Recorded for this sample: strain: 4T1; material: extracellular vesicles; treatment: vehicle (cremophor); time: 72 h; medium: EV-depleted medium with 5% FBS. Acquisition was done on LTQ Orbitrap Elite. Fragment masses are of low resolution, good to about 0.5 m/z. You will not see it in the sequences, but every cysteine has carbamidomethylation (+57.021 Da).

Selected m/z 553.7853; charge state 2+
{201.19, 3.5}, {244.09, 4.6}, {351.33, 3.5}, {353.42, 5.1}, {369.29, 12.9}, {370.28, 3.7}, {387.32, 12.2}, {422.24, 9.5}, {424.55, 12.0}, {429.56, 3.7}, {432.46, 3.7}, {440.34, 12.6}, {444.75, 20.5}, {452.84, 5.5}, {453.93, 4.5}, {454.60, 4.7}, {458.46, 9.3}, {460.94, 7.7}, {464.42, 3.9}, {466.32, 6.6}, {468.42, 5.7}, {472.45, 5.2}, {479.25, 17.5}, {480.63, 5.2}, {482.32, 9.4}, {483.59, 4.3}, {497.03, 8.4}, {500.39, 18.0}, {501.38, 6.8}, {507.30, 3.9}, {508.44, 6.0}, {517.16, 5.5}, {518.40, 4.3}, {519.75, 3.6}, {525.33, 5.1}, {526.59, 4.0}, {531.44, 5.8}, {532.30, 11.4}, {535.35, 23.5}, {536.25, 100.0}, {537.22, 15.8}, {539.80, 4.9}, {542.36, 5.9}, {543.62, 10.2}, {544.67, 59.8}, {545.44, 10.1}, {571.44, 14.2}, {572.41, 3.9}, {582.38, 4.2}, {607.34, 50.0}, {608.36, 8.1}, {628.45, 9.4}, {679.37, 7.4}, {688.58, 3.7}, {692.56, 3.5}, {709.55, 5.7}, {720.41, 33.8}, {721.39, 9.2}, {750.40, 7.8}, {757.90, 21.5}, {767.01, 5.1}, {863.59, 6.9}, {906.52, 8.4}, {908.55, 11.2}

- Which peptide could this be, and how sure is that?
  * NEKKQQM[+15.9949]GK: 99%

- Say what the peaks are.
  {"351.33": "y3", "479.25": "y4", "607.34": "y5", "863.59": "y7", "497.03": "y8^2", "244.09": "b2", "500.39": "b4", "628.45": "b5", "482.32": "b4-H2O", "544.67": "precursor-H2O^2", "501.38": "b4 isotope", "608.36": "y5 isotope"}